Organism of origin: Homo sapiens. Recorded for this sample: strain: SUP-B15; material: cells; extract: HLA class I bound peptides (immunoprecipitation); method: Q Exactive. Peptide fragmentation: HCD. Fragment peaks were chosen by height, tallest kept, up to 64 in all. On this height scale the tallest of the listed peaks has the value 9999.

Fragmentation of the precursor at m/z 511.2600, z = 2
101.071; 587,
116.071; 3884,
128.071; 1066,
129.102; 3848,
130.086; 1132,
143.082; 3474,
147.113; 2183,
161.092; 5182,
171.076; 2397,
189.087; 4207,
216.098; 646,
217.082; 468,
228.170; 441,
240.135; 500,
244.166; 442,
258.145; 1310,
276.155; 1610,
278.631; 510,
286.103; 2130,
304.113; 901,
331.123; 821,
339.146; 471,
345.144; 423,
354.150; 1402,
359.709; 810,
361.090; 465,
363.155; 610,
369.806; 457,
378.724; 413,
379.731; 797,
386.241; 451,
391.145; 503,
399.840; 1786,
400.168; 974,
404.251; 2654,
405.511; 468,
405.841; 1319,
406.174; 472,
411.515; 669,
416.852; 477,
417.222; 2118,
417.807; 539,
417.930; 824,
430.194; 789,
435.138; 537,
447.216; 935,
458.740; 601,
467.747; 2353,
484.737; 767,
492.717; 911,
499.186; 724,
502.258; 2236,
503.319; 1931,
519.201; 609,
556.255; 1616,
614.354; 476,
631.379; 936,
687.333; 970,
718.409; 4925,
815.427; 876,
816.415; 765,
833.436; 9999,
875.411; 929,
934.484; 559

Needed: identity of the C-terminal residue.
Lysine, written K.

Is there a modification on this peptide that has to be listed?
No, nothing to report.

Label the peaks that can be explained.
- y(1) +K, 147.113
- y(2) +E, 276.155
- y(3) +K, 404.251
- y(4) +V, 503.319
- y(5) +Q, 631.379
- y(6) +S, 718.409
- y(6)^2, 359.709
- y(7) +D, 833.436
- y(7)^2, 417.222
- y(8) +T, 934.484
- y(8)^2, 467.747
- b(2) +ST, 189.087
- b(3) +D, 304.113
- b(4) +S, 391.145
- b(5) +Q, 519.201
- b(8) +VKE, 875.411
- y(1)-H2O, 129.102
- y(1)-NH3, 130.086
- y(2)-H2O, 258.145
- y(3)-H2O, 386.241
- y(5)-NH3, 614.354
- y(7)-H2O, 815.427
- y(7)-NH3, 816.415
- y(8)-H2O^2, 458.740
- b(2)-H2O, 171.076
- b(3)-H2O, 286.103
- a(2), 161.092
- prec-H2O^2, 502.258
- SQ internal, 216.098
- TD internal, 217.082
- VK internal, 228.170
- DSQ internal, 331.123
- DSQV internal, 430.194
- imm(Q), 101.071

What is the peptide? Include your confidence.
  STDSQVKEK: fairly high, 90%